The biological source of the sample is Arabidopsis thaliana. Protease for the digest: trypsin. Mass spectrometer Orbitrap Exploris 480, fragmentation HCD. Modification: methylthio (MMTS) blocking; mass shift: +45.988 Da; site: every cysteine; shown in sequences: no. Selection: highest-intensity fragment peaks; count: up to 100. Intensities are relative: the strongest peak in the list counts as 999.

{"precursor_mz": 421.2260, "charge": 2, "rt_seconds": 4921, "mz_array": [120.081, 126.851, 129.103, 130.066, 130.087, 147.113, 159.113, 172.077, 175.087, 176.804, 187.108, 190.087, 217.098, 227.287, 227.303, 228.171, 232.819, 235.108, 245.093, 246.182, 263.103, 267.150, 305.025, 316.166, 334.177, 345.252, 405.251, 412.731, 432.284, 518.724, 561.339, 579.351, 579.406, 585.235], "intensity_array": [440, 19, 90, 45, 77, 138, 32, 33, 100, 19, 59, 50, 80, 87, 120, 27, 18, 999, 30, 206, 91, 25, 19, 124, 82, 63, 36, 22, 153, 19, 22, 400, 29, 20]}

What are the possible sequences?
1. DFFSVVK	99%

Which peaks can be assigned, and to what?
120.081 [imm F] | 129.103 [y1-H2O] | 130.087 [y1-NH3] | 147.113 [y1] | 159.113 [internal-SV-CO] | 187.108 [internal-SV] | 228.171 [y2-H2O] | 235.108 [a2] | 245.093 [b2-H2O] | 246.182 [y2] | 263.103 [b2] | 316.166 [internal-FSV-H2O] | 334.177 [internal-FSV] | 345.252 [y3] | 432.284 [y4] | 561.339 [y5-H2O] | 579.351 [y5]

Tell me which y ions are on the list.
y1, y2, y3, y4 and y5.

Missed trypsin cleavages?
No missed sites.

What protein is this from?
Thioredoxin domain-containing protein 9 homolog (At2g18990, O64628), residues 76 to 82; it is shared, with other genes numbering 6.